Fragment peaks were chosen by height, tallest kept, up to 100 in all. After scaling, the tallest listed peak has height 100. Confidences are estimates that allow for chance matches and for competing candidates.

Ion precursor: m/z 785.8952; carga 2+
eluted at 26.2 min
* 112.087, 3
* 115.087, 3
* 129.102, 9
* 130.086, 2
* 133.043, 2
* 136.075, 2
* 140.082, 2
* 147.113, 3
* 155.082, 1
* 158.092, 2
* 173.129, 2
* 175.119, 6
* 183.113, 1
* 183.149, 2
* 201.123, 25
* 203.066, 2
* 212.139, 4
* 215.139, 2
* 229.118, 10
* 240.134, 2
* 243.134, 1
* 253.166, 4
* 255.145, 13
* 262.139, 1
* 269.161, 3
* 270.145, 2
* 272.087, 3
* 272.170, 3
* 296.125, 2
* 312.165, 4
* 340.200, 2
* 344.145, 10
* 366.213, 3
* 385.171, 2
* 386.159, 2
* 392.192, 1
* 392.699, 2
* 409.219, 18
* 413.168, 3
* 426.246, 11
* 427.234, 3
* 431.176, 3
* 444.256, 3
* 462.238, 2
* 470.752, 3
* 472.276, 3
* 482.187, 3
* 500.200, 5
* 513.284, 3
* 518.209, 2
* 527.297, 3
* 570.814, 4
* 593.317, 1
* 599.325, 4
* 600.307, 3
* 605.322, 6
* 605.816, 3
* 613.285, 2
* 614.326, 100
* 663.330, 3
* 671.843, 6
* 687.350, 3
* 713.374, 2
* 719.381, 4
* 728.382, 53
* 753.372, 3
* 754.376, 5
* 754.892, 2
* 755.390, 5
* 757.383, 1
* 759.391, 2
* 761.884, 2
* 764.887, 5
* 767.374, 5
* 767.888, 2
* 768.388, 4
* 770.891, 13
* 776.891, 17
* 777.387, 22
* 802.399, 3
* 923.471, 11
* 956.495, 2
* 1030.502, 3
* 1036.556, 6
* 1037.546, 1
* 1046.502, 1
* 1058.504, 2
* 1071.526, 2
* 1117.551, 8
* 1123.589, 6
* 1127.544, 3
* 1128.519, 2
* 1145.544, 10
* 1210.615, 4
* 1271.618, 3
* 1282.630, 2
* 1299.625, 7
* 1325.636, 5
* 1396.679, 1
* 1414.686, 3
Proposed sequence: DLDSSLRPSSSPGPR - 0.99
Chemical formula: C64H107N21O25
Theoretical neutral mass: 1569.7747 Da
Intensity explained: 76%
Measured neutral mass: 1569.776 Da
Order taken from the database: P12-G13
Assignments:
- 614.326: y12++
- 728.382: y14++
- 201.123: a2
- 777.387: parent-NH3++
- 409.219: y4-NH3
- 776.891: parent-H2O++
- 255.145: y2-NH3
- 426.246: y4
- 923.471: y9-NH3
- 229.118: b2
- 1145.544: b11
- 344.145: b3
- 1117.551: a11
- 1299.625: b13
- 605.322: y12-H2O++
- 175.119: y1
- 671.843: y13++
- 1036.556: y10-NH3
- 1123.589: y11-NH3
- 500.200: b5-H2O
- 1325.636: y13-NH3
- 767.374: y8-NH3
- 1210.615: y12-NH3
- 570.814: y11++
- 312.165: y3-NH3
- 719.381: y14-H2O++
- 1127.544: b11-H2O
- 444.256: SSLR internal
- 527.297: y10++
- 513.284: y5
- 605.816: y12-NH3++
- 413.168: b4-H2O
- 272.170: y2
- 1271.618: a13
- 600.307: y6
- 431.176: b4
- 663.330: y13-NH3++
- 687.350: y7
- 112.087: Imm-R-NH3
- 470.752: y9++
- 462.238: y9-NH3++
- 158.092: y1-NH3
- 518.209: b5
- 1058.504: b10
- 613.285: b6-H2O
- 392.699: y8++
- 1128.519: b11-NH3
- 203.066: DS internal
- 1396.679: b14
- 155.082: PG internal

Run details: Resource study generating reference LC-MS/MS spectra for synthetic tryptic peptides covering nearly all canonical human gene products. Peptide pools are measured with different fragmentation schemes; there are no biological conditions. Sample conditions: run type: standard. Fragmentation used: HCD. These are synthetic peptides, not a digest.